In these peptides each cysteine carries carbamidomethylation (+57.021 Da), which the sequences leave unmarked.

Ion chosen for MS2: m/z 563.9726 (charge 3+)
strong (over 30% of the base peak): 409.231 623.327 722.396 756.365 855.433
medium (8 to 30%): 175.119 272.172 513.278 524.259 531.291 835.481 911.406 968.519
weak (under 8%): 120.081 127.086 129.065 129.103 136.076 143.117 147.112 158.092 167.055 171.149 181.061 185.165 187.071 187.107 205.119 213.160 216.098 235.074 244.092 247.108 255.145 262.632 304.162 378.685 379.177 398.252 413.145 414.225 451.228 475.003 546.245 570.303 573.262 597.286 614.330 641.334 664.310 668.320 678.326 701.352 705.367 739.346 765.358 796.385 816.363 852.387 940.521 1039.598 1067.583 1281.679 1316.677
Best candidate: RQIDGADVIVVDHPR - 99%
Chemical formula: C72H120N24O23
Calculated mass: 1688.8958 Da
Precursor error: +0.1 ppm
Intensity explained: 83%
Backbone bonds with an ion: 12 of 14
Observed mass: 1688.896 Da
Residues the ladder does not order: R1-I3
Explained peaks:
756.365,b7
722.396,y6
855.433,b8
623.327,y5
409.231,y3
968.519,b9
835.481,y7
524.259,y4
272.172,y2
513.278,b4
175.119,y1
641.334,b6
940.521,a9
185.165,internal VI-CO
1067.583,b10
570.303,b5
378.685,b7 2+
705.367,y6-NH3
205.119,y3 2+
213.160,internal VI
1281.679,b12
244.092,internal DGA
129.065,internal GA
451.228,internal VVDH
398.252,b3
1039.598,a10
255.145,y2-NH3
158.092,y1-NH3
262.632,y4 2+
187.071,internal AD

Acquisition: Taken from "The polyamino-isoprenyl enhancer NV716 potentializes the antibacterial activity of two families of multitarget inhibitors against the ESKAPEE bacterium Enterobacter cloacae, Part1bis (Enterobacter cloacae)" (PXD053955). The specimen is from Enterobacter cloacae. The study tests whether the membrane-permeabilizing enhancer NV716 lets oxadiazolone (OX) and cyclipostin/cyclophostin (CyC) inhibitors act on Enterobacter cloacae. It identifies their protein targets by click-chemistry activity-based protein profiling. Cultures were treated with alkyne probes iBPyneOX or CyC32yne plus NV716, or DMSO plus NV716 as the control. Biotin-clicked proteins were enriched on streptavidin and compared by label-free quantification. Sample details: strain: ATCC 23355; material: cell lysate; extract: streptavidin enrichment of click-labelled proteins. Digestion was done with trypsin. The instrument was Q Exactive Plus. The software merged each recognised isotope cluster into one peak at charge 1.